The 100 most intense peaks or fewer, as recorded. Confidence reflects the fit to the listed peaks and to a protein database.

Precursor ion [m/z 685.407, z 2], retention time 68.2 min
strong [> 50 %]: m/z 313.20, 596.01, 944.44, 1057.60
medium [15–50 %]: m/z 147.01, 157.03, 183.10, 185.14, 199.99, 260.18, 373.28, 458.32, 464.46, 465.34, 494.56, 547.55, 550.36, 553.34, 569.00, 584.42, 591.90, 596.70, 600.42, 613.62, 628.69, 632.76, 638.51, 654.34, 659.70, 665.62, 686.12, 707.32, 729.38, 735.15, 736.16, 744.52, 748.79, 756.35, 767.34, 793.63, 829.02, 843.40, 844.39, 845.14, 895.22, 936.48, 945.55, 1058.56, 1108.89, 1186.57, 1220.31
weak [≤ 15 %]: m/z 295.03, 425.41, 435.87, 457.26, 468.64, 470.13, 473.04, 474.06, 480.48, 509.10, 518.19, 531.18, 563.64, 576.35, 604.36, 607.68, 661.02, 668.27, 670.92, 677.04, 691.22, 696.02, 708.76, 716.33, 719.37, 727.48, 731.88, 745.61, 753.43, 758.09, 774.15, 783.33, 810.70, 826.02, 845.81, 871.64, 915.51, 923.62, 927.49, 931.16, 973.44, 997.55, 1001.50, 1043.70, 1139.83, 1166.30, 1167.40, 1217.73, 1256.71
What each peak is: y1 (147.01) | a2 (157.03) | b2 (185.14) | y2 (260.18) | b3 (313.20) | y3 (373.28) | y5 (600.42) | y6 (729.38) | y7 (843.40) | y8-NH3 (927.49) | y8 (944.44) | y8 isotope (945.55) | b9 (997.55) | y9 (1057.60) | y9 isotope (1058.56) | y11 (1256.71)
Sequences that fit:
#1 IAQLTNENILLK, 99%
Theoretical neutral mass: 1368.7977 Da
Explained intensity: 27%
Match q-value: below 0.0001
Residues whose order the peaks leave open: N8-I9

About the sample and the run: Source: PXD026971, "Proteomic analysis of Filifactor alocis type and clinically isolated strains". Derived from Filifactor alocis. Sample details: material: cells; medium: fastidious anaerobe agar; time: 3 days; extract: tryptic digest (PreOmics iST). Enzyme used for proteolysis: trypsin. Run on Orbitrap Fusion, fragmented with HCD. The fragment scans are low resolution (about ±0.5 m/z).